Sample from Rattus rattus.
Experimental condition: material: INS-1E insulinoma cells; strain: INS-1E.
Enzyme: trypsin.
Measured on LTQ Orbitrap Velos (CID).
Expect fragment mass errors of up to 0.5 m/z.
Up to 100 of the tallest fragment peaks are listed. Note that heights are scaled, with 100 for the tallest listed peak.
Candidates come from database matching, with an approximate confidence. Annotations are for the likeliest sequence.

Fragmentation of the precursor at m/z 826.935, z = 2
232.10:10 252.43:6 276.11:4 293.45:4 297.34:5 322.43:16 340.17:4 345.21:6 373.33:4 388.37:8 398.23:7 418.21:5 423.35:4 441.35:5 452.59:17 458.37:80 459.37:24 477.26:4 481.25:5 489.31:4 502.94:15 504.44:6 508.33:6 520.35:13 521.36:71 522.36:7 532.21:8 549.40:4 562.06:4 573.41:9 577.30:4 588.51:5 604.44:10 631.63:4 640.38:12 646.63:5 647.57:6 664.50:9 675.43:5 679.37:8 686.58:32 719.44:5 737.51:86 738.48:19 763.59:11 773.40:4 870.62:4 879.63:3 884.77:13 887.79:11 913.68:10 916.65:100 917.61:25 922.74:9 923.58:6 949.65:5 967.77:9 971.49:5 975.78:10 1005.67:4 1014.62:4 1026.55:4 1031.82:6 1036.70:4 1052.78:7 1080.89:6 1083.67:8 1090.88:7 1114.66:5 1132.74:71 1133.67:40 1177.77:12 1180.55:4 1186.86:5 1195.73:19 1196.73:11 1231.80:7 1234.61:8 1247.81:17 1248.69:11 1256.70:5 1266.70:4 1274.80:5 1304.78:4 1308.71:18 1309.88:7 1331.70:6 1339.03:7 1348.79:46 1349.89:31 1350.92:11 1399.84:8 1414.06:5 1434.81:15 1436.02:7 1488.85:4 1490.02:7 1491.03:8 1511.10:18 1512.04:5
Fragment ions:
  345.21 y3 +IGR
  458.37 y4 +L
  573.41 y5 +D
  686.58 y6 +L
  916.65 y8 +TE
  1132.74 y10 +TD
  1247.81 y11 +D
  521.36 b2 +(+304.21)-TD
  737.51 b4 +TD
  1195.73 b8
  1308.71 b9 +L
  441.35 y4-NH3
  1014.62 y9-NH3
  1114.66 y10-H2O
  604.44 b3-H2O
  719.44 b4-H2O
  949.65 b6-H2O
  1177.77 b8-H2O
  459.37 y4 13C
  522.36 b2 13C
  738.48 b4 13C
  917.61 y8 13C
  1133.67 y10 13C
  1196.73 b8 13C
  1248.69 y11 13C
  1309.88 b9 13C
Putative IDs: {"(+304.21)-TDTDTELDLIGR": "99%"}
Calculated monoisotopic mass: 1651.8571 Da; Protein match: C-1-tetrahydrofolate synthase, cytoplasmic (Mthfd1, P27653); Protein positions: 761-772; Precursor neutral mass: 1651.855 Da